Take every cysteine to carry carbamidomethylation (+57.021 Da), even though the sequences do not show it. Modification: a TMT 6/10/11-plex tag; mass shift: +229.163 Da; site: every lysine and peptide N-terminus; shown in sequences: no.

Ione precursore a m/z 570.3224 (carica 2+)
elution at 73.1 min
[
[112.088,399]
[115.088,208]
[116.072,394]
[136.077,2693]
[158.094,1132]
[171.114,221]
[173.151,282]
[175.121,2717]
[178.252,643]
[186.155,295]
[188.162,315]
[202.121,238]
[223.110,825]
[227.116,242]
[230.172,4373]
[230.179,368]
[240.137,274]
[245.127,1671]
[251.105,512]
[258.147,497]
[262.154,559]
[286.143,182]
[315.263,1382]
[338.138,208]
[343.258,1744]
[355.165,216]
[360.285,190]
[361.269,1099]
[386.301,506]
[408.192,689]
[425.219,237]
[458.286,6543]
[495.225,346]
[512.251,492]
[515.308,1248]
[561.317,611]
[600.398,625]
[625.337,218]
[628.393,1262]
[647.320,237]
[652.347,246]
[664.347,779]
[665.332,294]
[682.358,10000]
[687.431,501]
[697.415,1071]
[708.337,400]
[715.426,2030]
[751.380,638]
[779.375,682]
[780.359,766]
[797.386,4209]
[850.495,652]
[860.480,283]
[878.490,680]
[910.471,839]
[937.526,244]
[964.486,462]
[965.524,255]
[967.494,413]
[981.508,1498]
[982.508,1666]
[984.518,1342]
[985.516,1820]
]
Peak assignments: y1 = 175.121 | y2 = 262.154 | y3 = 425.219 | y4 = 512.251 | y5 = 625.337 | y6 = 682.358 | y7 = 797.386 | b1 = 343.258 | b2 = 458.286 | b3 = 515.308 | b4 = 628.393 | b5 = 715.426 | b6 = 878.490 | b7 = 965.524 | y1-NH3 = 158.094 | y2-NH3 = 245.127 | y3-NH3 = 408.192 | y4-NH3 = 495.225 | y6-H2O = 664.347 | y6-NH3 = 665.332 | y7-H2O = 779.375 | y7-NH3 = 780.359 | b5-H2O = 697.415 | b6-H2O = 860.480 | a1 = 315.263 | a4 = 600.398 | a5 = 687.431 | a6 = 850.495 | a7 = 937.526 | parent-H2O^2 = 561.317 | int. GL = 171.114 | int. SY-CO = 223.110 | int. GLS-H2O = 240.137 | int. SY = 251.105 | int. GLS = 258.147 | int. N[+0.9840]GL = 286.143 | int. SYS = 338.138 | immonium R-NH3 = 112.088 | immonium Y = 136.077 | cleaved tag = 230.172
Hits:
  LN[+0.9840]GLSYSR (very high)
Mods: deamidation on N2
Calculated monoisotopic mass: 1138.6185 Da
Mass error: +10.3 ppm
Intensity explained: 79%
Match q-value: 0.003
Taxon: Desulfitobacterium hafniense
Measured neutral mass: 1138.630 Da

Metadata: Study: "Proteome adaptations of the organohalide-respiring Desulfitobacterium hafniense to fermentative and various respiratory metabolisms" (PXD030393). Taxon: Desulfitobacterium hafniense DCB-2. Recorded for this sample: strain: DCB-2; material: cells; extract: OFF-Gel peptide fraction; fraction: 10. Proteolysis: trypsin. Spectra were acquired by HCD fragmentation; the instrument was Orbitrap Fusion Lumos.